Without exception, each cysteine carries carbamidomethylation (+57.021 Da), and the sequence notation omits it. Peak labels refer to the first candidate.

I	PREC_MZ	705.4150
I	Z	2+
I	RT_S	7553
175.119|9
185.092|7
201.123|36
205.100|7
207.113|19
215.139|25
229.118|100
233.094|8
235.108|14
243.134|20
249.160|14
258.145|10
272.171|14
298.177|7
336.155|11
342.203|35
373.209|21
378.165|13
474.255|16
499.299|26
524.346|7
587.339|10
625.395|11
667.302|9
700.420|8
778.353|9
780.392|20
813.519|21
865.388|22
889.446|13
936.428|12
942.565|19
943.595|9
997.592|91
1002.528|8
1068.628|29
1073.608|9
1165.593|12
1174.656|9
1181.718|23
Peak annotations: 373.209 -> y(3) | 474.255 -> y(4) | 587.339 -> y(5) | 700.420 -> y(6) | 997.592 -> y(9) | 499.299 -> y(9)++ | 1068.628 -> y(10) | 1181.718 -> y(11) | 229.118 -> b(2) | 342.203 -> b(3) | 258.145 -> y(2)-H2O | 201.123 -> a(2) | 185.092 -> int PS | 215.139 -> int LT | 243.134 -> int EI | 298.177 -> int PSL | 524.346 -> int PSLIL | 625.395 -> int PSLILT
Suggested sequence: VEIAPSLILTPEK
Reliability: almost certain, 99%
Alternative assignments: none found
PTMs: none
Formula: C65H112N14O20
Backbone bonds with an ion: 7 of 12
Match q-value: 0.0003
Taxon: Aquifex aeolicus
Order taken from the database: V1-E2, P5-L7, P11-K13

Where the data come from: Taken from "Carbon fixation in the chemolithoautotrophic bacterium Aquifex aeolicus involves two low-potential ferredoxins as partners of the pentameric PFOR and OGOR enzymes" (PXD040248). The sample was taken from Aquifex aeolicus. Proteolytic enzyme: trypsin. Instrument used: Q Exactive. Fragmentation used: HCD.